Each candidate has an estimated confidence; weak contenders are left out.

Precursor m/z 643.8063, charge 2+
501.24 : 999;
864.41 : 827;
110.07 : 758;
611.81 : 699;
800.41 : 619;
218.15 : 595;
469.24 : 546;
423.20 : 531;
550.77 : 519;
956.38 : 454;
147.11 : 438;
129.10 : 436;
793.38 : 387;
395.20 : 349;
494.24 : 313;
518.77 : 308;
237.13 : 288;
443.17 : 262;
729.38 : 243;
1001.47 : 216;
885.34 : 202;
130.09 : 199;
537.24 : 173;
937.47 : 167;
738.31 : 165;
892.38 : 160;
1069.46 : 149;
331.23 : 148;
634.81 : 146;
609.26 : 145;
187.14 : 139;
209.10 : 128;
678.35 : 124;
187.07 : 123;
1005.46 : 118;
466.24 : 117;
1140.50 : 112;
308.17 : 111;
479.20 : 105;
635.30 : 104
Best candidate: ADVHAN(+0.98)EM(+15.99)ALAK
Assignment confidence: near certain
Alternative assignments: nothing close
Formula: C53H87N15O20S; Calculated mass: 1285.5973 Da; Bonds covered: 10 of 11; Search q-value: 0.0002
Peak labels:
- 147.11: y1
- 218.15: y2
- 331.23: y3
- 678.35: y6
- 793.38: y7
- 864.41: y8
- 1001.47: y9
- 501.24: y9(2+)
- 550.77: y10(2+)
- 187.07: b2
- 423.20: b4
- 494.24: b5
- 609.26: b6
- 738.31: b7
- 885.34: b8
- 443.17: b8(2+)
- 956.38: b9
- 1069.46: b10
- 1140.50: b11
- 129.10: y1-H2O
- 130.09: y1-NH3
- 729.38: y7-CH4SO
- 800.41: y8-CH4SO
- 937.47: y9-CH4SO
- 469.24: y9-CH4SO(2+)
- 518.77: y10-CH4SO(2+)
- 892.38: b9-CH4SO
- 1005.46: b10-CH4SO
- 395.20: a4
- 466.24: a5
- 611.81: precursor-CH4SO(2+)
- 209.10: HA internal
- 237.13: VH internal
- 308.17: VHA internal
- 110.07: imm H

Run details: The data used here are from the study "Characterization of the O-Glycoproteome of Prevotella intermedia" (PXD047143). The biological source of the sample is Prevotella intermedia ATCC 25611 = DSM 20706. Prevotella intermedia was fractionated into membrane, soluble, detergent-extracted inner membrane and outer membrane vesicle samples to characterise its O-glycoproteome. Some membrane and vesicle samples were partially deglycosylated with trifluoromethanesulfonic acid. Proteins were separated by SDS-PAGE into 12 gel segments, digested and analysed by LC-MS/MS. Digestion enzyme: trypsin. Instrument of acquisition: Orbitrap Fusion Lumos.